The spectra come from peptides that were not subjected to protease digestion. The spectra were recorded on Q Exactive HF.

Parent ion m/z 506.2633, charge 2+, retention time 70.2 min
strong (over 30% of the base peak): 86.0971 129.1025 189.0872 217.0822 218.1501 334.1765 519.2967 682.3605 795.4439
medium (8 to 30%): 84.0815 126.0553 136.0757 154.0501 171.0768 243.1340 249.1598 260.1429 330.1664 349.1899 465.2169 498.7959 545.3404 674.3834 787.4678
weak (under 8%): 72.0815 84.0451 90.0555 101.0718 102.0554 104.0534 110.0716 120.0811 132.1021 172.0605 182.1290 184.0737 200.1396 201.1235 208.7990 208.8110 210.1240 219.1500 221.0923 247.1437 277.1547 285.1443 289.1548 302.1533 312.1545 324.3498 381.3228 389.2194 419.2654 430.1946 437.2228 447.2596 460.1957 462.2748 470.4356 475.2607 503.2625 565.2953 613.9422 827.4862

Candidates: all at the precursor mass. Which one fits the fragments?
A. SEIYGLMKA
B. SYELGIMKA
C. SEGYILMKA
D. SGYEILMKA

A

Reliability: 0.99
What each peak is: y1 (90.0555); y2 (218.1501); y3 (349.1899); y4 (462.2748); y5 (519.2967); y6 (682.3605); y7 (795.4439); b2 (217.0822); b3 (330.1664); y2-H2O (200.1396); y2-NH3 (201.1235); b3-H2O (312.1545); a2 (189.0872); int YG (221.0923); int EI (243.1340); int IY-CO (249.1598); int MK (260.1429); int IY (277.1547); int GLM (302.1533); int IYG (334.1765); int IYGL (447.2596); int YGLM (465.2169); imm(E-H2O) (84.0451); imm(K-NH3) (84.0815); imm(L/I) (86.0971); imm(E) (102.0554); imm(M) (104.0534); imm(Y) (136.0757)